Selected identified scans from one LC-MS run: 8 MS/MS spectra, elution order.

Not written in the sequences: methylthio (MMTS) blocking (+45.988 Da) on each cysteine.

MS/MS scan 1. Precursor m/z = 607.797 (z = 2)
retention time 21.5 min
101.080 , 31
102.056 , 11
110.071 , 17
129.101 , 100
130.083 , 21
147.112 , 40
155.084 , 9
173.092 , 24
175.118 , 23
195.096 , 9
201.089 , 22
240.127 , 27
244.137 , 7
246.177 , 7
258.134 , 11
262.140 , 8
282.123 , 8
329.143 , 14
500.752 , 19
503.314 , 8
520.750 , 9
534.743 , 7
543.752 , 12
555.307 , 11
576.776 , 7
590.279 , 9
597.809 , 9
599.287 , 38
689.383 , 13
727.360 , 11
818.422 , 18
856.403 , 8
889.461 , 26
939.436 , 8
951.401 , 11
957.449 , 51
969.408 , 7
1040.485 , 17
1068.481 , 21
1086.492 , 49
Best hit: KETEGDVTSVK + a sodium ion in place of a proton (+21.982 Da) (site open) - very likely, 90%
Fragment assignments: {"E immonium": 102.056, "y1-18": 129.101, "y1": 147.112, "y2": 246.177, "b10(2+)": 534.743, "y10(2+)": 543.752, "p-17(2+)": 599.287, "y7": 727.360, "y8": 856.403, "y9-18": 939.436, "b9-18": 951.401, "y9": 957.449, "b9": 969.408, "a10": 1040.485, "b10": 1068.481, "y10": 1086.492}

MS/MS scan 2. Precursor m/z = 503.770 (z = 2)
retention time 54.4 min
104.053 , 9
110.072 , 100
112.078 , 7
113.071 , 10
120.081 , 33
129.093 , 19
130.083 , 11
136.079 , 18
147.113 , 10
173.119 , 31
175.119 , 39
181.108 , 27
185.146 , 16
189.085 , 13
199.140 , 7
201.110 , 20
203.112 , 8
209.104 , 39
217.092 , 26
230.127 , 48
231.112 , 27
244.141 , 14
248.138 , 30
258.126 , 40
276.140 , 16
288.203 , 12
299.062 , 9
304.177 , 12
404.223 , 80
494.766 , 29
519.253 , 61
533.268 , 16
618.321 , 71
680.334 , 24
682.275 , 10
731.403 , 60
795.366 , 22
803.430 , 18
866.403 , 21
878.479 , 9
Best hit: QFIVDGATR - near certain, 99%
Modified residues: none
Matched intensity: 42%
Backbone bonds with an ion: 6 of 8
Cleavage: one end was not made by the enzyme
Order not fixed by the main ion series: G6-T8
Fragment assignments: {"F immonium": 120.081, "y1": 175.119, "a2": 248.138, "b2-18": 258.126, "y4": 404.223, "p-18(2+)": 494.766, "y5": 519.253, "y6": 618.321, "y7": 731.403, "y8": 878.479}

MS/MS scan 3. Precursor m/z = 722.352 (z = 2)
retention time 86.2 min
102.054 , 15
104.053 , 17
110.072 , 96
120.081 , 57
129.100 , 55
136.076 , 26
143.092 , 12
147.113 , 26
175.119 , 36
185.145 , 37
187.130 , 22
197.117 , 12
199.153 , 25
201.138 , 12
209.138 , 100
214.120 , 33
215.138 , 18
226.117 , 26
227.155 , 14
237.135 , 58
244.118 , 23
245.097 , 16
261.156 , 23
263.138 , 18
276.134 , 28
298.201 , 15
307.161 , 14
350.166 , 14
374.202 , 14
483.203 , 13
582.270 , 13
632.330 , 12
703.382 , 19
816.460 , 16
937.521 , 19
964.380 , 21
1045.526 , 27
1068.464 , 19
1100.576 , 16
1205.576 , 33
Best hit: HVMDVIDEELNK picked at isotope +2 - near certain, 99%
Modified residues: none
Matched intensity: 41%
Backbone bonds with an ion: 7 of 11
Order not fixed by the main ion series: H1-V2, M3-D4, I6-D7
Fragment assignments: {"E immonium": 102.054, "M immonium": 104.053, "H immonium": 110.072, "y1": 147.113, "a2": 209.138, "b2": 237.135, "y2": 261.156, "b3-18": 350.166, "b4": 483.203, "b5": 582.270, "y5": 632.330, "b9": 1068.464, "y10": 1205.576}

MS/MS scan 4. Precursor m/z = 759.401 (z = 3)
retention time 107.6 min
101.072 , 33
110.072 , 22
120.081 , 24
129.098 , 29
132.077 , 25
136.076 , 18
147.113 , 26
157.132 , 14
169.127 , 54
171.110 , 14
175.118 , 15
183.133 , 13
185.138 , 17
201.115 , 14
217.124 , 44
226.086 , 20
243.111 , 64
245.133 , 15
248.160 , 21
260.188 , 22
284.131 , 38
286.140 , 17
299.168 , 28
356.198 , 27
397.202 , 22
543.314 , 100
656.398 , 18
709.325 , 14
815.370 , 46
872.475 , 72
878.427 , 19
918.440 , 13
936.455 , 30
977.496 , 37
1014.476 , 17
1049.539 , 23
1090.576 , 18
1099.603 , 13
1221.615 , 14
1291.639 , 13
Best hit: NQIIAHN[Deamidated]GSIQNISEIPADLK - very likely, 90%
Modified residues: deamidation on N7
Matched intensity: 44%
Backbone bonds with an ion: 10 of 20
Order not fixed by the main ion series: N1-Q2, I4-S9, S14-E15, P17-L20
Fragment assignments: {"Q immonium": 101.072, "H immonium": 110.072, "y1": 147.113, "b2-17": 226.086, "b2": 243.111, "b3": 356.198, "y5": 543.314, "y6": 656.398, "y8": 872.475, "b9-18": 918.440, "b9": 936.455, "b10": 1049.539, "y10": 1099.603, "b12": 1291.639}

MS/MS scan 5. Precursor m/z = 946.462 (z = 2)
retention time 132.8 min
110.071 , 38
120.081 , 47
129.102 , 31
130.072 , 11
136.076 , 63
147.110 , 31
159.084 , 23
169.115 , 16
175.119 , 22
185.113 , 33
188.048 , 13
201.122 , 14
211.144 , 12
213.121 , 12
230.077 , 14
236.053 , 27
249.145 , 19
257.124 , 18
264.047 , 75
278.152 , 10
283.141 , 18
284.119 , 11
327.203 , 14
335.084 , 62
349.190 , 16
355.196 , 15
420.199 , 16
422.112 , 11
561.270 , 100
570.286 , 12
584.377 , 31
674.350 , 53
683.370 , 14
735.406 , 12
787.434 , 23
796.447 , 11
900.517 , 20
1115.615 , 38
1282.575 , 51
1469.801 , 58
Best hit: NCASPSAVSQLILPDAMK picked at isotope +1 - near certain, 99%
Modified residues: only the fixed ones
Matched intensity: 54%
Backbone bonds with an ion: 11 of 17
Order not fixed by the main ion series: N1-C2, P5-V8, S9-Q10, P14-D15
Fragment assignments: {"y1-18": 129.102, "y1": 147.110, "LP internal": 211.144, "a2": 236.053, "b2": 264.047, "y2": 278.152, "b3": 335.084, "y3": 349.190, "PSAV internal": 355.196, "b4": 422.112, "y5": 561.270, "PSAVSQ internal": 570.286, "y6": 674.350, "y14(2+)": 735.406, "y7": 787.434, "y8": 900.517, "y10": 1115.615, "y14": 1469.801}

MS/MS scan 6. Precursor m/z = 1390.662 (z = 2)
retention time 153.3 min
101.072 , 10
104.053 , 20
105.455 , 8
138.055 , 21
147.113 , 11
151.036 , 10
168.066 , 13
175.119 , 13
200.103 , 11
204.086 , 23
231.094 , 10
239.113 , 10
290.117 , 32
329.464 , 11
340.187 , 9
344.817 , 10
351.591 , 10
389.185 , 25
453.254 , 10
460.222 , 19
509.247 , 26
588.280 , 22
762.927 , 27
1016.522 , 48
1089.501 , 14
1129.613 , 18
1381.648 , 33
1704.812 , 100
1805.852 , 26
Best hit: SAMVAQLDGTTPVCETIGSHLLNYGR picked at isotope +1 - very likely, 90%
Modified residues: only the fixed ones
Matched intensity: 67%
Backbone bonds with an ion: 10 of 25
Order not fixed by the main ion series: S1-M3, L7-T10, P12-T16, G18-L22, N23-G25
Fragment assignments: {"Q immonium": 101.072, "M immonium": 104.053, "y1": 175.119, "AQ internal": 200.103, "b3": 290.117, "b4": 389.185, "b5": 460.222, "y4": 509.247, "b6": 588.280, "y9": 1016.522, "y10": 1129.613, "p-17(2+)": 1381.648, "y15": 1704.812, "y16": 1805.852}

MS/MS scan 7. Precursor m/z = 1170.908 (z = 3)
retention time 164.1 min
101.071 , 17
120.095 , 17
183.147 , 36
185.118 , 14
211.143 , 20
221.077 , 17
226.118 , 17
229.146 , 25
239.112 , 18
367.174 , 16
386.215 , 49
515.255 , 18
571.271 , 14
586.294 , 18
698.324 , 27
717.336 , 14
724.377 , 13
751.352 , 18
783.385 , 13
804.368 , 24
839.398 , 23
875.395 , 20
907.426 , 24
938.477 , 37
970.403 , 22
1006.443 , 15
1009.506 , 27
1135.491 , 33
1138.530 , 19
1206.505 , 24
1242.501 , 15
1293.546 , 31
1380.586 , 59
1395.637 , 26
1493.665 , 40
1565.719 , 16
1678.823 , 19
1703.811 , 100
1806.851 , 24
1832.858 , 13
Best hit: THQLMLDVAEQELGIQPILSSAEMASMAEPNR picked at isotope +1 - near certain, 98%
Modified residues: none
Matched intensity: 79%
Backbone bonds with an ion: 22 of 31
Order not fixed by the main ion series: T1-H2, L4-L6, E10-E12, L13-G14, P17-I18, P30-R32
Fragment assignments: {"Q immonium": 101.071, "PI-28 internal": 183.147, "PI internal": 211.143, "QP internal": 226.118, "b2": 239.112, "b3": 367.174, "y3": 386.215, "y4": 515.255, "y5": 586.294, "b12(2+)": 698.324, "y6": 717.336, "b6": 724.377, "b14(2+)": 783.385, "y7": 804.368, "b7": 839.398, "y8": 875.395, "y17-18(2+)": 907.426, "b8": 938.477, "y9": 1006.443, "b9": 1009.506, "y10": 1135.491, "y11": 1206.505, "y12": 1293.546, "y13": 1380.586, "b12": 1395.637, "y14": 1493.665, "b15": 1678.823, "y16": 1703.811}

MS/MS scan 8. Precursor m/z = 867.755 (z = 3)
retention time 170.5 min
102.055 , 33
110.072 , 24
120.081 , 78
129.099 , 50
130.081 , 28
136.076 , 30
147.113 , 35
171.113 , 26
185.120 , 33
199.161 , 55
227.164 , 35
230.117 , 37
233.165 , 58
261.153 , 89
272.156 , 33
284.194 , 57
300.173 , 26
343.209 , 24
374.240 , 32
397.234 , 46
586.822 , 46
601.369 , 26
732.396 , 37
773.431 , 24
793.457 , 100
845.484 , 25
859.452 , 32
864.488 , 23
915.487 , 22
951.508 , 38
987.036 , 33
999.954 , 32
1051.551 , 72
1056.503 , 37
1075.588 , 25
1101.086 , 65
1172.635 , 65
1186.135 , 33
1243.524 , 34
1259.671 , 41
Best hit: LFTQLAGDDMEVSPTELMNILNK and a sodium ion in place of a proton (+21.982 Da), position not fixed by the fragments - very likely, 90%
Fragment assignments: {"E immonium": 102.055, "F immonium": 120.081, "y1": 147.113, "a2": 233.165, "y2": 261.153, "y3": 374.240, "y10(2+)": 586.822, "y5": 601.369, "y6": 732.396, "y7": 845.484, "y18(2+)": 999.954, "y19(2+)": 1056.503, "y9": 1075.588, "y10": 1172.635, "b11": 1243.524, "y11": 1259.671}

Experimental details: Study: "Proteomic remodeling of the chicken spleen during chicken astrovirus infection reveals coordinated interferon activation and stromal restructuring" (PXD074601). The specimen is from Gallus gallus. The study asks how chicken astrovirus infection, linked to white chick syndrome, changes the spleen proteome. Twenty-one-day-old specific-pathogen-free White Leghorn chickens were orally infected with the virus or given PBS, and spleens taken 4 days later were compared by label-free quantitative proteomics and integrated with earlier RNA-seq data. Spleen homogenized in SDS buffer, FASP digestion with trypsin/LysC after TCEP reduction and MMTS alkylation; nanoAcquity UPLC RP-18 160 min gradient, Q Exactive, data-dependent top-12 MS/MS, label-free quantification. Cleavage enzyme: trypsin. Spectrometer: Q Exactive.